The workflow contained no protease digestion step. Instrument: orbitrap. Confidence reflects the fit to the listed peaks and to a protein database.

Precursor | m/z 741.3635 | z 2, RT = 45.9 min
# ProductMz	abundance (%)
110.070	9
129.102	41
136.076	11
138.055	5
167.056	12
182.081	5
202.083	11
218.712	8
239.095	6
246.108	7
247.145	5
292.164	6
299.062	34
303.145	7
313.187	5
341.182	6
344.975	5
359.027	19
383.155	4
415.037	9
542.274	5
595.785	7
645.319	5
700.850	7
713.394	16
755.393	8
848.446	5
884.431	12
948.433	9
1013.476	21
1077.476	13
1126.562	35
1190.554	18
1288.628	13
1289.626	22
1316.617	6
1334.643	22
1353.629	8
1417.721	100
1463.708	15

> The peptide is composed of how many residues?
A total of 11 residues.

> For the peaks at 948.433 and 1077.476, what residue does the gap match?
The gap equals 129.043 and corresponds to glutamate (E), which has a residue mass of 129.043.

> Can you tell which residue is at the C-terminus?
Phenylalanine (F).

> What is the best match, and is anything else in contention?
KYLEENVM[Oxidation]RHF, probability 0.99

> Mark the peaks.
1126.562 y9-CH4SO, 1289.626 y10-CH4SO, 1013.476 y8-CH4SO, 1190.554 y9, 1077.476 y8, 884.431 y7-CH4SO, 136.076 immonium Y, 948.433 y7, 110.070 immonium H, 755.393 y6-CH4SO, 1353.629 y10, 303.145 y2, 595.785 y9++, 292.164 b2, 1316.617 b10, 645.319 b5-H2O

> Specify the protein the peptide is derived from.
Angiomotin (AMOT, Q4VCS5), residues 684 to 694.

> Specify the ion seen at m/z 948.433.
What appears at m/z 948.433 is y7, namely the last 7 residues (ENVMRHF), charge 1+.

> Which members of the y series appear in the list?
y2, y7, y8, y9 and y10.

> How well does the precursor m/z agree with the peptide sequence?
Calculation gives m/z 741.3639, hence an error of -0.6 ppm.